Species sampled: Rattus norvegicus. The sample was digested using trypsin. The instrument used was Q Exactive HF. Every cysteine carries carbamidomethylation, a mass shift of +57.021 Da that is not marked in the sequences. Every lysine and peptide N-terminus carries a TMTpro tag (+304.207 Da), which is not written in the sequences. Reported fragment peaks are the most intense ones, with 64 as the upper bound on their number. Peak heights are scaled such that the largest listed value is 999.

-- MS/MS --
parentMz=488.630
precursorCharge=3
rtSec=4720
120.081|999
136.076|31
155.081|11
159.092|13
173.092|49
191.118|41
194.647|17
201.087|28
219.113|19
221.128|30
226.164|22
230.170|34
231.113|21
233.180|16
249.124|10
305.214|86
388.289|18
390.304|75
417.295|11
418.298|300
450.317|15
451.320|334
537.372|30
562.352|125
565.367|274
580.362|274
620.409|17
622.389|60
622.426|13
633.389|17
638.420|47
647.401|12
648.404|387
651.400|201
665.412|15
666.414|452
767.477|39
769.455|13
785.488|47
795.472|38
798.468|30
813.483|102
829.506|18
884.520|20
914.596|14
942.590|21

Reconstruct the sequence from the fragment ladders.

The uncharged mass of the precursor at m/z 488.630 (3+) is 1462.868 Da.

The y ions, taken from the C-terminus, build up from water plus a proton (19.018):
y1 451.320: +432.302 = K(+304.21)
y2 580.362: +129.042 = E
y3 651.400: +71.038 = A
y4 798.468: +147.068 = F
From the end of the y ladder to the whole peptide (MH+): 665.41 = a gap (residues unknown)

b ions: N-terminus first, starting mass one proton (1.007):
b1 418.298: +417.291 = L/I with the terminal +304.21
b2 565.367: +147.069 = F
b3 666.414: +101.047 = T
b4 813.483: +147.069 = F
b5 884.520: +71.037 = A
Delta (MH+ - H2O - last b): 561.34 = a gap, perhaps E + K(+304.21)

The peptide IFTFAEK is the match, with a theoretical mass of 1462.868 Da. Note that the steps do not separate L from I.

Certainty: confident
Identified fragments:
imm F	120.081
int AE-CO	173.092
int FA-CO	191.118
int AE	201.087
int FA	219.113
int FT-CO	221.128
y1^2	226.164
int FT-H2O	231.113
int FT	249.124
tag ion	305.214
a1	390.304
b1	418.298
y1	451.320
a2	537.372
y2-H2O	562.352
b2	565.367
y2	580.362
y3-H2O	633.389
a3	638.420
b3-H2O	648.404
y3	651.400
b3	666.414
a4	785.488
b4-H2O	795.472
y4	798.468
b4	813.483
b5	884.520